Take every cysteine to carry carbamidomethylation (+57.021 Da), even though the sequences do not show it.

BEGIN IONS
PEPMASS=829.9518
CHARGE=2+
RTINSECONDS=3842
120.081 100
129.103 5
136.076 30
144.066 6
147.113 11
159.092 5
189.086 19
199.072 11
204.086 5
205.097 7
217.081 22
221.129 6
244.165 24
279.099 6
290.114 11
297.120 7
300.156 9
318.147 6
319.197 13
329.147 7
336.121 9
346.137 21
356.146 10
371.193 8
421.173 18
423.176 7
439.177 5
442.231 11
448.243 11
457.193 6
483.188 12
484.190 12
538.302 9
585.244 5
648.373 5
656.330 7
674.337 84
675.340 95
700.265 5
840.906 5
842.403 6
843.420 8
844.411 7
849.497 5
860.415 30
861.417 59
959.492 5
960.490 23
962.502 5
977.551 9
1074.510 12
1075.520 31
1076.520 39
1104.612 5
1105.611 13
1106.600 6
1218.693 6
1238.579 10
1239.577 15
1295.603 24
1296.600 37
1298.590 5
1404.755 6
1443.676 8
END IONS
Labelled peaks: 147.11 (y1 +K), 244.17 (y2 +P), 648.37 (y5 +YLQ), 1104.61 (y9), 371.19 (b4), 442.23 (b5 +A), 129.10 (y1-H2O), 136.08 (imm Y)
Call: AALDALQQSIYLQPK
Probability: 90%
Precursor error: -9.0 ppm; Backbone bonds with an ion: 6 of 14; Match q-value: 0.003; Precursor neutral mass: 1657.889 Da; Residues whose order the peaks leave open: A1-D4, Q7-I10, Y11-Q13
Probable co-eluting peptide: DTFGYDVWPEETAK, charge 2, m/z 829.37; its peaks: 217.08 (b2), 319.20 (y3), 421.17 (b4), 448.24 (y4), 674.34 (y6), 860.42 (y7), 1074.51 (y9)

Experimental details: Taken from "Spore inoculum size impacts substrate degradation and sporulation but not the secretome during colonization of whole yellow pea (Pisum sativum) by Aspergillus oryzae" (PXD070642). The study covers Lathyrus oleraceus and Aspergillus oryzae RIB40. The study asks how spore inoculum size affects solid-state fermentation of whole yellow pea by Aspergillus oryzae, grown for 7 days. Aqueous extracts of colonized peas from different inoculum sizes were compared by secretome proteomics, alongside enzyme assays, colonization, biomass loss and sporulation. Conditions of this sample: material: aqueous extract of colonized pea; time: 7 days; medium: whole yellow pea (solid-state fermentation). Protease: trypsin. Instrument for these spectra: Orbitrap Exploris 480.